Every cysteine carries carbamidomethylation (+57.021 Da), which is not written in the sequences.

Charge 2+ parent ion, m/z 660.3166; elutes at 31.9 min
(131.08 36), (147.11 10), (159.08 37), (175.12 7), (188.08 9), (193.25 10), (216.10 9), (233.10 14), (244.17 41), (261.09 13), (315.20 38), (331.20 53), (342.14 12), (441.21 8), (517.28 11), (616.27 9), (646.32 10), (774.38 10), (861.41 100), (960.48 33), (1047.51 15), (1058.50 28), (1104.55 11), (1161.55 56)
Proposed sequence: SAGGSVSQEWSPK
Chance of being right: 99%
Monoisotopic mass: 1318.6153 Da
Taxon: Brucella abortus
Precursor neutral mass: 1318.619 Da
Cleavage: one end was not made by the enzyme
Peak identities: 131.08 a2 | 147.11 y1 | 159.08 b2 | 216.10 b3 | 244.17 y2 | 331.20 y3 | 342.14 b5-H2O | 441.21 b6-H2O | 517.28 y4 | 646.32 y5 | 774.38 y6 | 861.41 y7 | 960.48 y8 | 1047.51 y9 | 1104.55 y10 | 1161.55 y11

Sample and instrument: The biological source of the sample is Brucella abortus. The sample: strain: 104-M; material: cells. The proteins underwent trypsin digestion. Analysis was carried out on Q Exactive.